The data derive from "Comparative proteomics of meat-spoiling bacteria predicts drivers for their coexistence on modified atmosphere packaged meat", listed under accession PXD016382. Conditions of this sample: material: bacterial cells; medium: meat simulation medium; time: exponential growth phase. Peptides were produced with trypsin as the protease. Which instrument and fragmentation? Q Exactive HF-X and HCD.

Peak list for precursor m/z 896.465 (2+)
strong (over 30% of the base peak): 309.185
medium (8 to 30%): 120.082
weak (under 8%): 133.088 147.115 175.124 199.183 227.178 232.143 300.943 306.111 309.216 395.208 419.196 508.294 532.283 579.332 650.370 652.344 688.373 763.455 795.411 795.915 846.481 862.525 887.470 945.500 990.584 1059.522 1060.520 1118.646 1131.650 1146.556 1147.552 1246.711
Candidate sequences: {"TTGN(deam)GNQQQVIAAIYGR": "80%", "TTGNGN(deam)QQQVIAAIYGR": "15%"}
Same sequence; the site is what is uncertain.
Observed mass: 1790.915 Da
Assignments (top candidate): {"175.12": "y1", "232.14": "y2", "395.21": "y3", "508.29": "y4", "579.33": "y5", "650.37": "y6", "763.46": "y7", "862.53": "y8", "990.58": "y9", "1118.65": "y10", "1246.71": "y11", "795.41": "y15 2+", "795.92": "y15 2+ M+1"}